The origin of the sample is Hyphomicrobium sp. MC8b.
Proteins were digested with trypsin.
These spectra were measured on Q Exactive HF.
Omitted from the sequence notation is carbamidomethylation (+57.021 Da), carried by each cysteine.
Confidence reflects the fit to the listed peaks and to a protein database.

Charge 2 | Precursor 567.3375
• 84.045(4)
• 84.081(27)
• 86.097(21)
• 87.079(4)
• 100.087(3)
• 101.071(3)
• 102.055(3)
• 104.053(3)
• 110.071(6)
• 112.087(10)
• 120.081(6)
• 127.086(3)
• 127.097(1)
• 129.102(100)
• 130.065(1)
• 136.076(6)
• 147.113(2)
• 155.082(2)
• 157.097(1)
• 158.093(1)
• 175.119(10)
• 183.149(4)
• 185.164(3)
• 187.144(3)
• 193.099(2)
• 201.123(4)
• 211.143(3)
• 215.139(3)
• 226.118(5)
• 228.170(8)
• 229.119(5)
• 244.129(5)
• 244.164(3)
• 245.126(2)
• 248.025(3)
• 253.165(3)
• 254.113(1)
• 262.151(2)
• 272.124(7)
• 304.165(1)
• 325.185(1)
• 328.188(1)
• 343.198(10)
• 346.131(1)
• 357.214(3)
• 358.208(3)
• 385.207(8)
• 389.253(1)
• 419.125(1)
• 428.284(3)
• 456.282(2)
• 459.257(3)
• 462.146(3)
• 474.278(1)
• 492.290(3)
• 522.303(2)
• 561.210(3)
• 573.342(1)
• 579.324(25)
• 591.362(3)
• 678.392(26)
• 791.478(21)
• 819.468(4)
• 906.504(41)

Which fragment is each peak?
84.081 -> imm K-NH3, 86.097 -> imm L/I, 112.087 -> imm R-NH3, 120.081 -> imm F, 211.143 -> b2-NH3, 228.170 -> b2, 245.126 -> y2-NH3, 262.151 -> y2, 304.165 -> int. VGF, 325.185 -> b3-H2O, 328.188 -> int. DIV, 343.198 -> b3, 357.214 -> int. KDI, 358.208 -> y3-NH3, 385.207 -> int. DIVG, 428.284 -> a4, 456.282 -> b4, 522.303 -> y4, 579.324 -> y5, 678.392 -> y6, 791.478 -> y7, 906.504 -> y8

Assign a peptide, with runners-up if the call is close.
#1 VKDIVGFIRS (prob. 99%)

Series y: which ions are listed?
y2, y4, y5, y6, y7 and y8.